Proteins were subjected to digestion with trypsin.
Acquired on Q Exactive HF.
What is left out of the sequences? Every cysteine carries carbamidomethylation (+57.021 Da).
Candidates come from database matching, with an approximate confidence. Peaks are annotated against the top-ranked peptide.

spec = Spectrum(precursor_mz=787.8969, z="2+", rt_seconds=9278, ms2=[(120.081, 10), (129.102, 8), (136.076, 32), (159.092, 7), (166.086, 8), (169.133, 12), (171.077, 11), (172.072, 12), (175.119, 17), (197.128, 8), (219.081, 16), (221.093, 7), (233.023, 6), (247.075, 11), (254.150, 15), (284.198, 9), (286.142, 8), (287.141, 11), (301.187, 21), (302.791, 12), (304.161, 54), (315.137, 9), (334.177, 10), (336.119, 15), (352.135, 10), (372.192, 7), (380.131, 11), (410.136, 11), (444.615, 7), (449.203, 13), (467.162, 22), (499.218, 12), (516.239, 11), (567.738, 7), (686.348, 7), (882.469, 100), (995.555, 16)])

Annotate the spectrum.
y_1 at 175.119, y_2 at 304.161, y_4 at 516.239, y_6 at 686.348, y_8 at 882.469, y_9 at 995.555, b_2 at 247.075, b_3 at 410.136, b_4 at 467.162, y_4-17 at 499.218, a_2 at 219.081, internal-PV-28 at 169.133, internal-PV at 197.128, internal-YG at 221.093, internal-PVG at 254.150, internal-GLI at 284.198, internal-YGL at 334.177, internal-MYG at 352.135, imm(Y) at 136.076

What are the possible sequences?
DMYGLIPVGLPDER - confident

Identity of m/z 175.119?
m/z 175.119 is due to y_1, that is, the last residue (R), charge 1+.

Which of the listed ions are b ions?
b2, b3 and b4.